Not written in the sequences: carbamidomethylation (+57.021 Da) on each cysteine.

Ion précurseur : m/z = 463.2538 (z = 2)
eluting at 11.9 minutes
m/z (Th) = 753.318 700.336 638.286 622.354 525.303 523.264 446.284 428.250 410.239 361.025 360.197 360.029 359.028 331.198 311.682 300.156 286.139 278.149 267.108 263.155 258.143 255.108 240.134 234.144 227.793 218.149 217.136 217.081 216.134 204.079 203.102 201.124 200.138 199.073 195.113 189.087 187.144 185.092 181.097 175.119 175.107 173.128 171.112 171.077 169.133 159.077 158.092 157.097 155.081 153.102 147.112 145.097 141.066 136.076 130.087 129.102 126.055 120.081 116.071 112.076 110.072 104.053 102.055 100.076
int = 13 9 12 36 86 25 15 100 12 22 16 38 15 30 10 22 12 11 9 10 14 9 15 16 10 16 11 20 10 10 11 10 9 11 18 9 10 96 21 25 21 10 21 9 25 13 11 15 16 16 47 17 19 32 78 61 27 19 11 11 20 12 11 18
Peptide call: TTTPPPPSK [near certain, 99%]
Mass error: +1.5 ppm
Source protein: Neuroligin (Nlg2, Q6NR70)
Location: 877-885
Taxon: Drosophila melanogaster
Measured neutral mass: 924.493 Da
Explained peaks: y1 = 147.11 | y2 = 234.14 | y3 = 331.20 | y4 = 428.25 | y5 = 525.30 | y5^2 = 263.16 | y6 = 622.35 | y6^2 = 311.68 | b2 = 203.10 | y1-H2O = 129.10 | y1-NH3 = 130.09 | y2-H2O = 216.13 | y4-H2O = 410.24 | b2-H2O = 185.09 | b3-H2O = 286.14 | a2 = 175.11 | internal PP = 195.11 | internal TTP = 300.16

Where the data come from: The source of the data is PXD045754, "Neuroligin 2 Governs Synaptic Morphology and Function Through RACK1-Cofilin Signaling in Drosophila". The sample is from Drosophila melanogaster. Recorded for this sample: extract: affinity pull-down. Digestion was done with trypsin. The instrument was Q Exactive, and the fragmentation method was HCD.